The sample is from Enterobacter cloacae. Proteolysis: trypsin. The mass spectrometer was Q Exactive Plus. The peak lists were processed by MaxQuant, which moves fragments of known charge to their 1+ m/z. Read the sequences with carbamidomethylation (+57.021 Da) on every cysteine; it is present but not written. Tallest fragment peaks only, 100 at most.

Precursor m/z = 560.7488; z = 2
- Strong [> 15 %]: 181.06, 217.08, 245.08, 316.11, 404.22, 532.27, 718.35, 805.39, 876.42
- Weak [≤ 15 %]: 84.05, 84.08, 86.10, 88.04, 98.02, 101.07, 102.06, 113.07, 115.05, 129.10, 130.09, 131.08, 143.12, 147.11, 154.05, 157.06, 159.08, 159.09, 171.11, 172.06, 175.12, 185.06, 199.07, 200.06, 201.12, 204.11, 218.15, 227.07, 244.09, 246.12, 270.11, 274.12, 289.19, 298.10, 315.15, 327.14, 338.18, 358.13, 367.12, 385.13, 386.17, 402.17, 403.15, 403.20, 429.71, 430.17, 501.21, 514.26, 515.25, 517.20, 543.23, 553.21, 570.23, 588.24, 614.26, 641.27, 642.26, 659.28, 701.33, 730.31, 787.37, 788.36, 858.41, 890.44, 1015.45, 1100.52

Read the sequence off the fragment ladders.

At charge 2+, a precursor m/z of 560.7488 gives a neutral mass of 1119.483 Da.

In the y series, reading runs from the C-terminus and begins at water plus a proton (19.018):
y1 147.11: +128.09 = K
y2 218.15: +71.04 = A
y3 289.19: +71.04 = A
y4 404.22: +115.03 = D
y5 532.27: +128.05 = Q
y6 718.35: +186.08 = W
y7 805.39: +87.04 = S
y8 876.42: +71.03 = A
From the final y ion to the whole peptide (MH+): 244.07 = a gap, perhaps D + E, or M(+15.99) + P

Reading from the N-terminal end, the b series starts at a proton (1.007):
b2 245.08: +244.07 = a gap, perhaps D + E, or M(+15.99) + P
b3 316.11: +71.03 = A
b4 403.15: +87.04 = S

Putting the steps together: [244.07]ASWQDAAK. This is not a full sequence.

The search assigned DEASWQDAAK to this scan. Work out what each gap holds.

- DE: calculated 244.070, observed 244.07
Whole peptide: calculated 1119.483 Da, measured 1119.483.

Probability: 0.99
Ions assigned: 147.11 (y1), 218.15 (y2), 289.19 (y3), 404.22 (y4), 532.27 (y5), 718.35 (y6), 805.39 (y7), 403.20 (y7(2+)), 876.42 (y8), 245.08 (b2), 316.11 (b3), 403.15 (b4), 129.10 (y1-H2O), 130.09 (y1-NH3), 201.12 (y2-NH3), 514.26 (y5-H2O), 515.25 (y5-NH3), 701.33 (y6-NH3), 787.37 (y7-H2O), 788.36 (y7-NH3), 858.41 (y8-H2O), 429.71 (y8-H2O(2+)), 227.07 (b2-H2O), 298.10 (b3-H2O), 385.13 (b4-H2O), 88.04 (a1), 217.08 (a2), 131.08 (int AS-CO), 159.08 (int AS), 244.09 (int QD), 246.12 (int SW-CO), 274.12 (int SW), 315.15 (int WQ), 386.17 (int QDAA), 430.17 (int WQD), 501.21 (int WQDA), 517.20 (int SWQD), 84.05 (Imm-E-H2O), 84.08 (Imm-K-NH3), 101.07 (Imm-Q), 102.06 (Imm-E), 159.09 (Imm-W)